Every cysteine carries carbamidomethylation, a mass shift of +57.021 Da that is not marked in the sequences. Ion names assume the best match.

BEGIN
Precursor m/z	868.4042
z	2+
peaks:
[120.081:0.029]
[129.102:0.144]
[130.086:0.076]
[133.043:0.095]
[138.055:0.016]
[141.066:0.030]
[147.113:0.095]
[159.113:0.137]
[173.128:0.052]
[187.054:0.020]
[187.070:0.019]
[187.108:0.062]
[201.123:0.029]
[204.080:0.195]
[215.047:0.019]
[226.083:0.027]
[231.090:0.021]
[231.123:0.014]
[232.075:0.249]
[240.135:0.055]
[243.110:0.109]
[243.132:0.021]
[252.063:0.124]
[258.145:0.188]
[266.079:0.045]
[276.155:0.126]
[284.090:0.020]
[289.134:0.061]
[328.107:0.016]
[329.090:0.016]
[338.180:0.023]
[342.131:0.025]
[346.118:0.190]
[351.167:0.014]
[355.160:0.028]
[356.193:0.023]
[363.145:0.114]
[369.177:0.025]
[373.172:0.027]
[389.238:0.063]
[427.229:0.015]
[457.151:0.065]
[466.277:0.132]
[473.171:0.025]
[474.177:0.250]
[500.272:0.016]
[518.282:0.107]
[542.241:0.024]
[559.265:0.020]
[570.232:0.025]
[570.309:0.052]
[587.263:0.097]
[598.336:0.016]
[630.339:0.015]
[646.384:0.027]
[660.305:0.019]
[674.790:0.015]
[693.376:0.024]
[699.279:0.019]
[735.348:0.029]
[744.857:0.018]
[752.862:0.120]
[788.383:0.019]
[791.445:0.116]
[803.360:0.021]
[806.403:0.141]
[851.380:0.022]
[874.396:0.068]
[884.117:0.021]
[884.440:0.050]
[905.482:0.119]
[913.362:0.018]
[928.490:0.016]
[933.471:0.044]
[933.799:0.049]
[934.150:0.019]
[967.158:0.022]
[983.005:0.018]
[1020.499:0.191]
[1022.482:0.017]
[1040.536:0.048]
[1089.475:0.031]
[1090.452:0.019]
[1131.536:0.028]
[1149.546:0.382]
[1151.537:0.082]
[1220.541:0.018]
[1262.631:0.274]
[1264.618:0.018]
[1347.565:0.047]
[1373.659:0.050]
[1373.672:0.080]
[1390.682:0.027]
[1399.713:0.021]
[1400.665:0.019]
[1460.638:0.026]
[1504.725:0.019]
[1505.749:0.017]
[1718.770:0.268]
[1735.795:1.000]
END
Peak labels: [(129.102, "y1-H2O+"), (130.086, "y1-NH3+"), (133.043, "a1+"), (147.113, "y1+"), (204.080, "a2+"), (232.075, "b2+"), (243.110, "int. NQ"), (243.132, "int. IE"), (258.145, "y2-H2O+"), (276.155, "y2+"), (289.134, "int. CK"), (328.107, "b3-H2O+"), (329.090, "b3-NH3+"), (346.118, "b3+"), (356.193, "int. NQI"), (389.238, "y3+"), (427.229, "int. ANQI"), (457.151, "b4-NH3+"), (474.177, "b4+"), (500.272, "y4-H2O+"), (518.282, "y4+"), (559.265, "a5+"), (570.232, "b5-NH3+"), (587.263, "b5+"), (646.384, "y5+"), (699.279, "b6-NH3+"), (752.862, "y12++"), (788.383, "y13++"), (806.403, "y6+"), (905.482, "y7+"), (913.362, "b8-NH3+"), (1020.499, "y8+"), (1131.536, "y9-H2O+"), (1149.546, "y9+"), (1262.631, "y10+"), (1347.565, "b11+"), (1373.659, "y11-NH3+"), (1390.682, "y11+"), (1460.638, "b12+"), (1504.725, "y12+"), (1735.795, "prec+")]
Putative IDs: {"CANQIEDVCKEIEK": "99%"}
Modifications: only the fixed ones
Explained intensity: 66%
Protein: Dynamin N-terminal domain-containing protein (NEMVEDRAFT_v1g171246, A7SJH7)
Protein positions: 263-276
Observed mass: 1734.794 Da

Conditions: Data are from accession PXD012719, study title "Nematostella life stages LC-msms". Organism(s): Nematostella vectensis. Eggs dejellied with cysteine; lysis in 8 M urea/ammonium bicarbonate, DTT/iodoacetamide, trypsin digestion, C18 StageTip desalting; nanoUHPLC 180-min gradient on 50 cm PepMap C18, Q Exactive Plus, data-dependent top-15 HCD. Digestion of the proteins employed trypsin. Fragment m/z values are singly charged equivalents where a charge could be assigned, and as recorded otherwise.